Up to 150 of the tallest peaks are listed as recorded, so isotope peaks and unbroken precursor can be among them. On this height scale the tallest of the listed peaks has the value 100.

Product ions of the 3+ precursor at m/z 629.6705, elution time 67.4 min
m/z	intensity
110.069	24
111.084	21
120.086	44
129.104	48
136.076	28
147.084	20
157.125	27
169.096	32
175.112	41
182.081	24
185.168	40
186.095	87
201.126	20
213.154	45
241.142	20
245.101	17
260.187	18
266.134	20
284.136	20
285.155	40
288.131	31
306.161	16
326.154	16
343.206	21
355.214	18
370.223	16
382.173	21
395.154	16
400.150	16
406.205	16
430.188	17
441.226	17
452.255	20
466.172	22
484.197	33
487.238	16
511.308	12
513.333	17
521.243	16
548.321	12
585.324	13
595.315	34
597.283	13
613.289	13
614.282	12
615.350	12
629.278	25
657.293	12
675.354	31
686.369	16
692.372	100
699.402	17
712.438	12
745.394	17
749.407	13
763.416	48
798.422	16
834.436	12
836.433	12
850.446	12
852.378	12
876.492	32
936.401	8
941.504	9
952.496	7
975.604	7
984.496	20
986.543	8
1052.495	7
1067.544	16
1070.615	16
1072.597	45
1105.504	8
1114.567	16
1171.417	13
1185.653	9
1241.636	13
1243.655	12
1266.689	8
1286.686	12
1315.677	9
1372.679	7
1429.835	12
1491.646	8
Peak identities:
692.37 y6
763.42 y7
1072.60 y10
285.16 b3
595.32 y5
876.49 y8
675.35 y6-NH3
136.08 imm. Y
745.39 y15++
1315.68 y13
Putative peptide: ANVISSDGAPVLAPGSIYR, probability 90%
Calculated mass: 1885.9898 Da
Precursor error: -0.1 ppm
Bonds covered: 8 of 18
Source protein: Cell division protein FtsI/penicillin-binding protein 2 (Cgl2008, Q8NP18)
Species: Corynebacterium glutamicum
Measured neutral mass: 1885.990 Da

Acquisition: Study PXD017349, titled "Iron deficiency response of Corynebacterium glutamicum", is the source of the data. The biological material was derived from Corynebacterium glutamicum ATCC 13032. Cells disrupted by bead beating; soluble proteins digested in solution with trypsin; ultrafiltered through a 10 kDa filter; nanoLC-MS/MS shotgun (DDA) and SWATH-MS on a TripleTOF 6600. Recorded for this sample: strain: ATCC 13032; genotype: wild type; material: cells; medium: glucose minimal medium; time: late exponential phase; treatment: regular iron; dose: 36 µM iron. Digestion: trypsin. Data acquired on TripleTOF 6600.